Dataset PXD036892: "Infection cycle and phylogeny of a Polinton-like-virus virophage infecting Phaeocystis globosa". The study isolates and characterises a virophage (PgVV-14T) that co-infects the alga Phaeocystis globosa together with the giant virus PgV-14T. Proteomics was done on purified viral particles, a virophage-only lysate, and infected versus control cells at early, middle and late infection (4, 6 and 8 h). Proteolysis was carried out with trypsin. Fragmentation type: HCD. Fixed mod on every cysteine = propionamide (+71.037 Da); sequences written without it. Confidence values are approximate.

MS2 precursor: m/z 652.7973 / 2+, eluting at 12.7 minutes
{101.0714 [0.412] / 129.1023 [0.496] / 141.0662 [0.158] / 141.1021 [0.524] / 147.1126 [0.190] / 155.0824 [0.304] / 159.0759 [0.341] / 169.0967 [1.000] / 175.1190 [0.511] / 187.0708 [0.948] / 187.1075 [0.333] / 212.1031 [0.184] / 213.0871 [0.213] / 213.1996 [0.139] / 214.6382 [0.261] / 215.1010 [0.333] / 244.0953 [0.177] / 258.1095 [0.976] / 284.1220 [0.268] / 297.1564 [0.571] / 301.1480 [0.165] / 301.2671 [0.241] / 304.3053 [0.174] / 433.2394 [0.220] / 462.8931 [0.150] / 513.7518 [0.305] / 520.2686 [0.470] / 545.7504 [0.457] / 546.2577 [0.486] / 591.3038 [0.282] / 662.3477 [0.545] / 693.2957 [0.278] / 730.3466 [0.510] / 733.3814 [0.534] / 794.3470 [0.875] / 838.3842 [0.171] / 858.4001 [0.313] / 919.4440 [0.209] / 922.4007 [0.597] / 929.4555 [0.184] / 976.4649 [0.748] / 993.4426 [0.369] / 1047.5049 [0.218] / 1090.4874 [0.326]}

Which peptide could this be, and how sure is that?
  VDPAQTM(ox)QNER: 99%

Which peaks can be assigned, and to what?
imm(Q) = 101.07 | y1 = 175.12 | a2 = 187.11 | b2 = 215.10 | int(DPA) = 284.12 | int(PAQ) = 297.16 | int(AQT) = 301.15 | y9-CH4SO++ = 513.75 | y9++ = 545.75 | y4 = 546.26 | y5 = 693.30 | y6-CH4SO = 730.35 | y6 = 794.35 | y7-CH4SO = 858.40 | y7 = 922.40 | y8 = 993.44 | y9 = 1090.49

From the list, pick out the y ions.
y1, y4, y5, y6, y7, y8 and y9.

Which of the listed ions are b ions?
b2.

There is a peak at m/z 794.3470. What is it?
It is y6 at m/z 794.3470: the last 6 residues (TMQNER), charge 1+.

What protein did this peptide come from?
K Homology domain-containing protein (PANT1444_LOCUS4918, A0A7S0E7D2, Phaeocystis antarctica), residues 146 to 156.